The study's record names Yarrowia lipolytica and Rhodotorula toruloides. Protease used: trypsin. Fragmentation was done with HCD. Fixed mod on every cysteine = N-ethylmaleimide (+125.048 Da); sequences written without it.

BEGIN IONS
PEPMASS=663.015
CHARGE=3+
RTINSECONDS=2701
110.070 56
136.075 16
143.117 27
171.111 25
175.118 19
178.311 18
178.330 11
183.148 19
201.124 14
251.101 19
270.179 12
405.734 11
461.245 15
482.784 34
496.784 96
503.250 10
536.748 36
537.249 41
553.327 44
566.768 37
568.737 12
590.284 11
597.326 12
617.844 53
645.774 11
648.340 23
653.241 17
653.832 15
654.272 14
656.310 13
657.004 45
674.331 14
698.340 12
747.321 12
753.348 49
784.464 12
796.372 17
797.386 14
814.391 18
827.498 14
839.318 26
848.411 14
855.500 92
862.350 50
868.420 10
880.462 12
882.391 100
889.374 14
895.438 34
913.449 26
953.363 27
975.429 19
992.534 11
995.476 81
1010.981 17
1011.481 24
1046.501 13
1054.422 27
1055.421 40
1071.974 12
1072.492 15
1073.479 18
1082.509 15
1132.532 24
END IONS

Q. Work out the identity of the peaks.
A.
175.118	y1
461.245	y4
590.284	y5
753.348	y6
882.391	y7
995.476	y8
1132.532	y9
566.768	y9++
784.464	b8
855.500	b9
496.784	b10++
553.327	b11++
617.844	b12++
657.004	prec-H2O+++
143.117	int(GI-CO)
171.111	int(GI)
110.070	imm. H
136.075	imm. Y

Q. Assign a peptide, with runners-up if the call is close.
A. ARGITIATAHLEYETANR
Match probability: 0.99

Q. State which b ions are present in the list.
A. b8, b9, b10, b11 and b12.

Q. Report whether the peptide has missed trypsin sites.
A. It contains 1, located after R2.